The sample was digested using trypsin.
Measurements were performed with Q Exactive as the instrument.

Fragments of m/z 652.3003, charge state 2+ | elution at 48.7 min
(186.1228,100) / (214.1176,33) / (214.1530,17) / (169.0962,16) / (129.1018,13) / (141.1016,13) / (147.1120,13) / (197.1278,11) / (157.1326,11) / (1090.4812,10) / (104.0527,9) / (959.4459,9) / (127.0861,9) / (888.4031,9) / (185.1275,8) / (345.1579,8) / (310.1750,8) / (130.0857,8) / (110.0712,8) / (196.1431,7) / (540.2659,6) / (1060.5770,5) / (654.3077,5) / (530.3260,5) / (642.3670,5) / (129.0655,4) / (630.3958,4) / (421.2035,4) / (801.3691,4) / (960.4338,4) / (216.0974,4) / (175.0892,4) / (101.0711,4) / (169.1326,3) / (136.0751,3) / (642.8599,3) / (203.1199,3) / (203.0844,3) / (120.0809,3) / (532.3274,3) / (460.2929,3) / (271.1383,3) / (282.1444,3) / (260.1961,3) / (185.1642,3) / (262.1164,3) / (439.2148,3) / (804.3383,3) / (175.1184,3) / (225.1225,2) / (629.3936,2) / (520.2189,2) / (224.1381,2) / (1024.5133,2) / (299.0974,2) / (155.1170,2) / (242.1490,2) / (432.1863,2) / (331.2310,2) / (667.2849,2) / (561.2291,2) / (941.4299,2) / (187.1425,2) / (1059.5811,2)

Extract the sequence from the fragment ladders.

The precursor, m/z 652.3003 with charge state 2+, has neutral mass 1302.586 Da.

Beginning at water plus a proton (19.018), read the y ions from the C-terminus:
y1 147.1120: +128.0942 = K
y2 310.1750: +163.0630 = Y
y3 439.2148: +129.0398 = E
y4 540.2659: +101.0511 = T
y5 654.3077: +114.0418 = N
y6 801.3691: +147.0614 = F
y7 888.4031: +87.0340 = S
y8 959.4459: +71.0428 = A
y9 1090.4812: +131.0353 = M
Subtracting the last y ion from MH+: 213.11 = a gap that could be G + R, or N + V

Beginning at a proton (1.007), read the b ions from the N-terminus:
b2 214.1176: +213.1103 = a gap that could be G + R, or N + V
b3 345.1579: +131.0403 = M

The steps fix <213.1103>MASFNTEYK, where a mass stands for residues that they leave open.

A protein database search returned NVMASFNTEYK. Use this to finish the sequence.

213.1103 Da is NV, whose residues add up to 213.111.
The peptide's calculated mass is 1302.591 Da.

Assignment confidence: firm, 99%
Assigned peaks:
| m/z | ion |
|---|---|
| 104.0527 | Imm-M |
| 120.0809 | Imm-F |
| 129.1018 | y1-H2O |
| 130.0857 | y1-NH3 |
| 136.0751 | Imm-Y |
| 147.1120 | y1 |
| 175.0892 | int. MA-CO |
| 186.1228 | a2 |
| 203.0844 | int. MA |
| 214.1176 | b2 |
| 216.0974 | int. NT |
| 262.1164 | int. FN |
| 310.1750 | y2 |
| 345.1579 | b3 |
| 421.2035 | y3-H2O |
| 439.2148 | y3 |
| 540.2659 | y4 |
| 654.3077 | y5 |
| 801.3691 | y6 |
| 888.4031 | y7 |
| 941.4299 | y8-H2O |
| 959.4459 | y8 |
| 1090.4812 | y9 |